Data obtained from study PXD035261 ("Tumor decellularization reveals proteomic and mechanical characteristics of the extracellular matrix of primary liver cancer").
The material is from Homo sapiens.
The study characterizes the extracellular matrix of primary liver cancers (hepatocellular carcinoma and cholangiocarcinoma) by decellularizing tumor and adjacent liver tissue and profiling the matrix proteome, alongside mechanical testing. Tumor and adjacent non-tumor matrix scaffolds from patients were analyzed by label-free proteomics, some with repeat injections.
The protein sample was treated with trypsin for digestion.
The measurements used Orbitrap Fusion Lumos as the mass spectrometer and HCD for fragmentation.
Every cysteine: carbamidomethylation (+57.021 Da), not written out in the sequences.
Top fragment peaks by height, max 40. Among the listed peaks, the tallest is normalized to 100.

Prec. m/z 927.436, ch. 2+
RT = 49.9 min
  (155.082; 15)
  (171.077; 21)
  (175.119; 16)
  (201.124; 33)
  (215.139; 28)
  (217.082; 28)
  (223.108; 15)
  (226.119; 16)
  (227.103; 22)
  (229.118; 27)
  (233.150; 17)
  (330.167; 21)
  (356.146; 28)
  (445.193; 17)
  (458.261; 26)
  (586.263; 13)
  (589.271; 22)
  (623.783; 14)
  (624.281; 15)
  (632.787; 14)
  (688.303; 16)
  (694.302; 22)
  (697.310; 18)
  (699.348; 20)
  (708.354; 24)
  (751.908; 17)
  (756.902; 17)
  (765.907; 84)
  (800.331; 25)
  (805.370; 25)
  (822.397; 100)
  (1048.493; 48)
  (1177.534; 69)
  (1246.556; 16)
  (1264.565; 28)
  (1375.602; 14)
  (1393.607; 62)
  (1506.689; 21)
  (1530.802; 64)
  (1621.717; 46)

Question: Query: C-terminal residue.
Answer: Threonine, T.

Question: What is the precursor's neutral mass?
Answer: 1852.857 Da, where the mass equals 2 times (m/z − 1.00728).

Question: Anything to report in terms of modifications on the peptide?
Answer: Modifications to report: none.

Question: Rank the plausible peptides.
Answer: KPGMFFNPEESELDLT
Confidence in the match: confident
Lower-ranked matches: -

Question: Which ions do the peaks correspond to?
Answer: 822.397 is b7, 1177.534 is b10, 1393.607 is b12, 1048.493 is b9, 1621.717 is b14, 201.124 is internal-LD-CO, 217.082 is internal-ES, 215.139 is y2-H2O, 356.146 is internal-PEE, 1264.565 is b11, 229.118 is internal-LD, 805.370 is b7-NH3, 708.354 is b6, 694.302 is internal-PGMFFN, 227.103 is internal-PE, 589.271 is b10^2+, 330.167 is y3-H2O, 1506.689 is b13, 697.310 is b12^2+, 233.150 is y2, 445.193 is internal-SELD, 688.303 is b12-H2O^2+, 1246.556 is b11-H2O, 155.082 is internal-PG, 624.281 is b11-H2O^2+ isotope, 623.783 is b11-H2O^2+, 1375.602 is b12-H2O, 632.787 is b11^2+